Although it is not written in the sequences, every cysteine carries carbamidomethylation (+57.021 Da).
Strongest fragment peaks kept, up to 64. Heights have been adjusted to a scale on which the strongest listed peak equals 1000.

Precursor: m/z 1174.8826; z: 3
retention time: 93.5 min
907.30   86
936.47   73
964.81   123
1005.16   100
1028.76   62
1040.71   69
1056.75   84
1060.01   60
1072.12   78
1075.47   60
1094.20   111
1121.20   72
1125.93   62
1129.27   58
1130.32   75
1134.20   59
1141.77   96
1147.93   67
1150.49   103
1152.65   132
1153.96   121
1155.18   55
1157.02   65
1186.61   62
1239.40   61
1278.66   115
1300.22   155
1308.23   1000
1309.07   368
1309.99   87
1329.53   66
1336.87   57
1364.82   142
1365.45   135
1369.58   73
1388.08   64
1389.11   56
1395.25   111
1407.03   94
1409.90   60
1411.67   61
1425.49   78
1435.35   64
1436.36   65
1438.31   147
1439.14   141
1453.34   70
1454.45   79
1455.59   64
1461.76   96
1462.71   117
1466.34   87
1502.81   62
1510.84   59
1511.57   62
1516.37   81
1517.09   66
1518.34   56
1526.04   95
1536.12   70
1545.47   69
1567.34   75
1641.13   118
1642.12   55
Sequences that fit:
* IEFEQFLPM(+15.99)MQAISNNKDQGGYEDFVEGLR picked at isotope +1, very weak
* IEFEQFLPM(+15.99)MQ(+0.98)AISNNKDQGGYEDFVEGLR, very weak
* IEFEQFLPM(+15.99)MQAISNN(+0.98)KDQGGYEDFVEGLR, very weak
* IEFEQ(+0.98)FLPM(+15.99)MQAISNNKDQGGYEDFVEGLR, very weak
Precursor neutral mass: 3521.626 Da (M+1 peak)
Assigned peaks for the leading candidate:
907.30  b7
1056.75  y19++
1094.20  y28+++
1308.23  y23++
1364.82  y24++
1369.58  y12
1438.31  y25++
1466.34  b25-H2O++

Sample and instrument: Protease: trypsin. The fragmentation method was CID. Fragment tolerance: 0.5 m/z.